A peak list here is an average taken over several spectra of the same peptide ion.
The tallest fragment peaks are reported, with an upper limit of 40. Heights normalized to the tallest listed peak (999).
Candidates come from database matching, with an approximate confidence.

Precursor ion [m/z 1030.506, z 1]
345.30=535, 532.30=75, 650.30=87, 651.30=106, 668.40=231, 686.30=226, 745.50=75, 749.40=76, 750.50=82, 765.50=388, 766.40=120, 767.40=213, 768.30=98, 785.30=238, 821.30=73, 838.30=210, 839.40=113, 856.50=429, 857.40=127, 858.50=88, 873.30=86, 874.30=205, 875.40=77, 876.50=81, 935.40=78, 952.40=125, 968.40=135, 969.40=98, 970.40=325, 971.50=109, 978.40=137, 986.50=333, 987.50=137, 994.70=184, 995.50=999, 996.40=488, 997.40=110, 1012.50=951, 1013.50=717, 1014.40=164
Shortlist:
1) HQGTFDVAR, 99%
Mods: none
Elemental formula: C44H67N15O14
Calculated mass: 1029.4992 Da
Backbone bonds with an ion: 4 of 8
Protein match: Periplasmic oligopeptide-binding protein OppA (oppA, P23843)
Protein positions: 431-439
Annotated peaks: {"y3": 345.30, "y7": 765.50, "b6": 686.30, "b7": 785.30, "b8": 856.50, "y8-NH3": 876.50, "b6-H2O": 668.40, "b7-H2O": 767.40, "precursor-H2O": 1012.50, "y7+i": 766.40, "b7-H2O+i": 768.30, "b8+i": 857.40}

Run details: The analysed material came from Escherichia coli. Fragmentation method: CID. Fragment tolerance: 0.5 m/z.